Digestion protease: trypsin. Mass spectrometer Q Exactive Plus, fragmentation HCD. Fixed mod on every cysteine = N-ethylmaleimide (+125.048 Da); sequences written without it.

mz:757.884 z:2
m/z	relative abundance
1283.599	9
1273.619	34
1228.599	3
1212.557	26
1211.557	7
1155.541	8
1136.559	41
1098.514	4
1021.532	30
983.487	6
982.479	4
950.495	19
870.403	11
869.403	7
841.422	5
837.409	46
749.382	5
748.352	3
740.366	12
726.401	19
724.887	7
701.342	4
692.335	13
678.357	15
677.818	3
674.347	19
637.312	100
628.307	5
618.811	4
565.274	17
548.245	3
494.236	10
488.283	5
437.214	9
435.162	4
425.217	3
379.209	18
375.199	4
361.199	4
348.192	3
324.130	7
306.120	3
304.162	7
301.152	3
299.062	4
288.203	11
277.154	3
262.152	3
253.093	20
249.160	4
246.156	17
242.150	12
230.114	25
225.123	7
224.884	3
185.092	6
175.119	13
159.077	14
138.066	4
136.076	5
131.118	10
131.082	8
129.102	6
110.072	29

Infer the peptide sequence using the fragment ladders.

The precursor is at m/z 757.884, its charge is 2+, and its neutral mass is 1513.753 Da.

y ladder, read from the C-terminal end, beginning with water plus a proton (19.018):
y1 175.119: +156.101 = R
y2 246.156: +71.037 = A
y3 375.199: +129.043 = E
y4 488.283: +113.084 = L/I
y ion 674.347: +186.064 = a mass that would fit W, or A + D, or E + G
y ion 837.409: +163.062 = Y
y ion 950.495: +113.086 = L/I
y ion 1021.532: +71.037 = A
y ion 1136.559: +115.027 = D
y ion 1273.619: +137.060 = H
Delta (MH+ - last y): 241.14 = a mass that would fit L/I + Q

b ladder, starting at 1.007 for a proton, read from the N-terminus:
b2 242.150: +241.143 = a mass that would fit L/I + Q
b3 379.209: +137.059 = H
b4 494.236: +115.027 = D
b5 565.274: +71.038 = A
b6 678.357: +113.083 = L/I
b7 841.422: +163.065 = Y

These singly charged ions give only part of the sequence: {241.143}HDALY{186.064}LEAR. I and L are not distinguished.

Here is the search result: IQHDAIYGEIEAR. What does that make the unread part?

241.143: IQ, 241.143 by calculation
186.064: GE, 186.064 by calculation
Calculated mass 1513.753 Da; observed 1513.753 Da.

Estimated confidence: secure
What each peak is:
110.072,Imm-H
136.076,Imm-Y
175.119,y1
225.123,b2-NH3
242.150,b2
246.156,y2
249.160,internal IY-CO
253.093,internal HD
277.154,internal IY
324.130,internal HDA
348.192,internal AIY
361.199,b3-H2O
375.199,y3
379.209,b3
437.214,internal HDAI
488.283,y4
494.236,b4
548.245,b5-NH3
565.274,b5
628.307,y11-H2O^2+
637.312,y11^2+
674.347,y6
678.357,b6
692.335,y12-H2O^2+
701.342,y12^2+
837.409,y7
841.422,b7
950.495,y8
1021.532,y9
1136.559,y10
1273.619,y11